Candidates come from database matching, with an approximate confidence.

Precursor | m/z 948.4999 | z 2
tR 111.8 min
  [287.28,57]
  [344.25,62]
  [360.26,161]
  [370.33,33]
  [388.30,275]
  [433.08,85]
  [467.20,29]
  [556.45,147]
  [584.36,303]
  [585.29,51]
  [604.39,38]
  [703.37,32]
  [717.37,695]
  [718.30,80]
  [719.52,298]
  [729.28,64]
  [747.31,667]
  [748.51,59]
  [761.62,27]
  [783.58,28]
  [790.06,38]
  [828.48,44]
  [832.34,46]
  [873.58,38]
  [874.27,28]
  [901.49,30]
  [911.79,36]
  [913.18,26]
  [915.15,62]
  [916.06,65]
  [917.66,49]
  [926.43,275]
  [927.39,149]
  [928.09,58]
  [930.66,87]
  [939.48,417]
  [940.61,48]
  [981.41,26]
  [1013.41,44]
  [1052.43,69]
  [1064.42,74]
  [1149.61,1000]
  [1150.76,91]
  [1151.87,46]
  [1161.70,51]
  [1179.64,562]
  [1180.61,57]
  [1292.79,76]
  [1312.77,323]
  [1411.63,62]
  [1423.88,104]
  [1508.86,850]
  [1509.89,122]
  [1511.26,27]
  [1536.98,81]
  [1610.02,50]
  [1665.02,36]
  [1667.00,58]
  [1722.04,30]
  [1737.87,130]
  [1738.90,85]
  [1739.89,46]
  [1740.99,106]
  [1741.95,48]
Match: (tmt)-GTPVYPGYDLMIQGR
Reliability: 0.99
Formula: C83[13C]4H135N20[15N]O24S | Monoisotopic mass: 1894.9814 Da | Matched intensity: 79% | Protein: VPS13-like middle region domain-containing protein (PAPYR_8520, A0ABQ8UDX8) | Location: 481-495 | Species: Paratrimastix pyriformis | Observed mass: 1894.985 Da
Identified fragments: 1149.61 = y10, 1508.86 = y13, 717.37 = y6, 747.31 = b5, 1179.64 = b9, 939.48 = parent-H2O^2, 1312.77 = y11, 584.36 = b4, 719.52 = a5, 388.30 = b2, 360.26 = y3 or a2, 556.45 = a4, 1509.89 = y13 isotope, 1423.88 = b11, 1150.76 = y10 isotope, 1536.98 = b12, 718.30 = y6 isotope, 1292.79 = b10, 1064.42 = b8, 1052.43 = y9, 729.28 = b5-H2O, 1411.63 = y12, 287.28 = b1, 1180.61 = b9 isotope, 585.29 = b4 isotope, 1161.70 = b9-H2O, 1610.02 = y14, 832.34 = y7, 604.39 = y5, 873.58 = a7, 1665.02 = b13, 370.33 = b2-H2O, 901.49 = b7, 1722.04 = b14, 467.20 = b3-H2O

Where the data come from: The sample was taken from Paratrimastix pyriformis. Differential centrifugation fractions (9 pellets plus cytosol); SP3 trypsin digestion; TMT10plex labelling; pooled and high-pH reversed-phase fractionated into 8 fractions; nanoLC on 50 cm EASY-Spray column, Orbitrap Fusion SPS-MS3. Sample conditions: material: cells; tmt channels: differential centrifugation subcellular fractions (LOPIT). The digest was prepared with trypsin. Which instrument and fragmentation? Orbitrap Fusion and CID. The fragment scans are low resolution (about ±0.5 m/z).